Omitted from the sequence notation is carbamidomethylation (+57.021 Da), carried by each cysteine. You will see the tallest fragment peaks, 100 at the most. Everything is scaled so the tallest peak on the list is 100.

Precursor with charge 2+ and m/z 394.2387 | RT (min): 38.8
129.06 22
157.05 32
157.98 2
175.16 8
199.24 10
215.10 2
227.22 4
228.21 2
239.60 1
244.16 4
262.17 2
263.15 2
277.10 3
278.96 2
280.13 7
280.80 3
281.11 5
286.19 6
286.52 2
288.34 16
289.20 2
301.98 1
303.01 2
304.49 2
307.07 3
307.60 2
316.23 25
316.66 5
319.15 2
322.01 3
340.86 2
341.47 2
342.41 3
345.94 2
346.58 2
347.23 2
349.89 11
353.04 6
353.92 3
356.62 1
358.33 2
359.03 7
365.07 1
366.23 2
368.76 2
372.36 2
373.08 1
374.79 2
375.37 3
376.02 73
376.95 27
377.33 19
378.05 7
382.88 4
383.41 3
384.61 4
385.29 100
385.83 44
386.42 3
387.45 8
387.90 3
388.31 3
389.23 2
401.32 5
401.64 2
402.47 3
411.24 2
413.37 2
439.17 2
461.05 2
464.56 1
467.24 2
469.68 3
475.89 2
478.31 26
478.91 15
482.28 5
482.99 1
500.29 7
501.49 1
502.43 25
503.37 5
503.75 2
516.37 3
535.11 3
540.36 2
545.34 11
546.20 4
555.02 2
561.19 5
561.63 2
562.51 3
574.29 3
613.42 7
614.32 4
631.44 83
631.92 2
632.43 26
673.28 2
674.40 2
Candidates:
1. GVETLLR, 95%
Modifications: none
Precursor error: +3.7 ppm
Explained intensity: 41%
Backbone bonds with an ion: 5 of 6
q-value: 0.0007
Observed mass: 786.463 Da
Fragment ions: 175.16: y1 | 288.34: y2 | 401.32: y3 | 502.43: y4 | 631.44: y5 | 316.23: y5++ | 157.05: b2 | 286.19: b3 | 500.29: b5 | 482.28: b5-H2O | 129.06: a2 | 385.29: p-H2O++ | 503.37: y4 iso1

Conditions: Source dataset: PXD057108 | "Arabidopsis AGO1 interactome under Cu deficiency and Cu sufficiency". organism=Arabidopsis thaliana. Experimental condition: strain: Col-0; material: seedlings; time: 12 days growth; extract: Strep-Tactin affinity purification of TST-AGO1 complexes. Proteins were subjected to digestion with trypsin. Fragmentation by CID; spectra measured on Orbitrap Fusion. Fragment masses are of low resolution, good to about 0.5 m/z.